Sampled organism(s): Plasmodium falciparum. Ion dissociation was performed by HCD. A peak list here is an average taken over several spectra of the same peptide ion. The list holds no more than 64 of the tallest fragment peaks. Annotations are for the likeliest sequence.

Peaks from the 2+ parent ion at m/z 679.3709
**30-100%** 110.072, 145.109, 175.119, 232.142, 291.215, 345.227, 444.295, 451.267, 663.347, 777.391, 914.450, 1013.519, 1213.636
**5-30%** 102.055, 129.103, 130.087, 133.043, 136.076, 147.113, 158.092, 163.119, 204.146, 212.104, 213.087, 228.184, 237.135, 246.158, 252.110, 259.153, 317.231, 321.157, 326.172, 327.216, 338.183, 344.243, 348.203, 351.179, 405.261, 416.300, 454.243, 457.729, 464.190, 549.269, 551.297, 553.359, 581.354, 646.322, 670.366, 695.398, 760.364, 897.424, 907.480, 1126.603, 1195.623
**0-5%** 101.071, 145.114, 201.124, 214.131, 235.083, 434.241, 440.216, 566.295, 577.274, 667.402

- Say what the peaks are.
  175.12 y1, 338.18 y2, 451.27 y3, 566.30 y4, 663.35 y5, 777.39 y6, 914.45 y7, 457.73 y7^2+, 1013.52 y8, 1126.60 y9, 232.14 b1, 345.23 b2, 444.30 b3, 581.35 b4, 695.40 b5, 348.20 b5^2+, 907.48 b7, 454.24 b7^2+, 158.09 y1-NH3, 321.16 y2-NH3, 434.24 y3-NH3, 549.27 y4-NH3, 646.32 y5-NH3, 760.36 y6-NH3, 897.42 y7-NH3, 327.22 b2-H2O, 204.15 a1, 317.23 a2, 416.30 a3, 553.36 a4, 667.40 a5, 670.37 precursor-H2O^2+, 212.10 int. NP, 213.09 int. PD, 237.14 int. VH, 252.11 int. HN, 326.17 int. PDI, 351.18 int. VHN, 440.22 int. NPDI, 464.19 int. HNPD, 110.07 imm(H), 136.08 imm(Y), 145.11 whole tag

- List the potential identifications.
  (+144.10)-SIVHNPDIYR (prob. 0.99)

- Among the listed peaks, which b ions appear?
  b1, b2, b3, b4, b5 and b7.

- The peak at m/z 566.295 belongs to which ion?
  Ion: y4. m/z: 566.295. Corresponds to the last 4 residues (DIYR), charge 1+.

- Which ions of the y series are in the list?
  y1, y2, y3, y4, y5, y6, y7, y8 and y9.